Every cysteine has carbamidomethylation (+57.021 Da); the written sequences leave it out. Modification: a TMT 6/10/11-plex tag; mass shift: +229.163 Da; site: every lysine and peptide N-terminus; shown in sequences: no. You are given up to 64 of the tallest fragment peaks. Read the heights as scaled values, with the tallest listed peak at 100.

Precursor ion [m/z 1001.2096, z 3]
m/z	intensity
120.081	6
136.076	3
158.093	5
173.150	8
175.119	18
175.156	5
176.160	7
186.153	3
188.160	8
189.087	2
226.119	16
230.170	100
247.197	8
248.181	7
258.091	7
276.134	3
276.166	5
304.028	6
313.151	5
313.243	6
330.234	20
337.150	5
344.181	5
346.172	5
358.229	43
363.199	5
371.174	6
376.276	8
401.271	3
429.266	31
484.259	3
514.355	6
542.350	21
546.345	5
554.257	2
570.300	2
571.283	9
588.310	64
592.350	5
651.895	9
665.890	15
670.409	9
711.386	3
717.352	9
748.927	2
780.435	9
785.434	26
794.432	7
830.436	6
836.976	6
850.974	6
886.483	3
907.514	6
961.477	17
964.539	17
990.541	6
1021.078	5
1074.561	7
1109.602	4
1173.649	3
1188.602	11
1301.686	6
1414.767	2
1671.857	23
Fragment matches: 230.17 tag ion, 588.31 y5, 358.23 b1, 429.27 b2, 785.43 b5, 1671.86 y14, 542.35 b3, 330.23 a1, 175.12 y1, 961.48 y8, 964.54 b13^2+, 226.12 int PQ, 665.89 b8^2+, 1188.60 y10, 571.28 y5-NH3, 717.35 y6, 670.41 b4, 1074.56 y9, 794.43 b10^2+, 258.09 int PC, 830.44 y7, 371.17 int PCL, 850.97 b11^2+, 907.51 b12^2+, 514.36 a3, 1301.69 y11, 313.15 int PQS, 363.20 y3, 158.09 y1-NH3, 546.35 int TSK, 1021.08 b14^2+, 346.17 y3-NH3, 276.17 y2, 484.26 int PCLL, 711.39 int PCLLNI, 886.48 b6, 401.27 a2, 189.09 int TS, 570.30 y5-H2O, 1414.77 y12
Best hit: QALQDTSKPCLLNIMIEPQSTR [secure]
Modifications: only the fixed ones | Formula: C123[13C]8H223N33[15N]2O40S2 | Precursor error: -2.4 ppm | Explained intensity: 81% | Bonds covered: 18 of 21 | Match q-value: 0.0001

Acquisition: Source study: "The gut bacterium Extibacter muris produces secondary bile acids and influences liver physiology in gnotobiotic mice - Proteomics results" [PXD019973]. This sample is of Mus musculus origin. Conditions of this sample: material: liver. Digest: trypsin. Which instrument? Q Exactive HF.